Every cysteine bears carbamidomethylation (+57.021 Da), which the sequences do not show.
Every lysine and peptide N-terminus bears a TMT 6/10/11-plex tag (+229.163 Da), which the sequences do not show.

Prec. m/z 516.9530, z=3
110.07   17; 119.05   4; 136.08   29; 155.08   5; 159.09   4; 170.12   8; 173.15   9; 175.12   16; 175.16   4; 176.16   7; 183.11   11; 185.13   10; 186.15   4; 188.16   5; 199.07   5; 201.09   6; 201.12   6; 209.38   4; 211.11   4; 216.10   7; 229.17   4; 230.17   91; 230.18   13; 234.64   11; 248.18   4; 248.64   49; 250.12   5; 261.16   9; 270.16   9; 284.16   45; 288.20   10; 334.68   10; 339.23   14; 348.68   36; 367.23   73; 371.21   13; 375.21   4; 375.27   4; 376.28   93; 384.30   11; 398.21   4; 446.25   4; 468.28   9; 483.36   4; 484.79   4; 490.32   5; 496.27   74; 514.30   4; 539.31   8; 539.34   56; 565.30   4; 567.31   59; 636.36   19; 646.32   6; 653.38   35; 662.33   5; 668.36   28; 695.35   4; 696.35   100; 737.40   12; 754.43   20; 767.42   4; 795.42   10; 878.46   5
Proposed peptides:
1) HEAEVTNYK (confidence 0.99)
PTMs: only the fixed ones
Calculated monoisotopic mass: 1547.8350 Da
Error: +1.4 ppm
Share of listed intensity explained: 80%
Bond coverage: 8 of 8
From protein: A-kinase anchor protein 9 (AKAP9, Q99996)
Labelled peaks:
  376.28 y1
  539.34 y2
  653.38 y3
  754.43 y4
  367.23 b1
  496.27 b2
  248.64 b2^2
  567.31 b3
  284.16 b3^2
  696.35 b4
  348.68 b4^2
  795.42 b5
  398.21 b5^2
  636.36 y3-NH3
  737.40 y4-NH3
  878.46 b6-H2O
  339.23 a1
  468.28 a2
  539.31 a3
  668.36 a4
  767.42 a5
  183.11 VT-H2O internal
  201.09 EA internal
  201.12 VT internal
  216.10 TN internal
  110.07 immonium H
  136.08 immonium Y
  230.17 cleaved tag

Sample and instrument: Derived from Homo sapiens. Conditions of this sample: run type: fraction series; material: cells; fraction: 2. The sample was digested using trypsin. The instrument in this experiment was Q Exactive HF; ions were fragmented by HCD.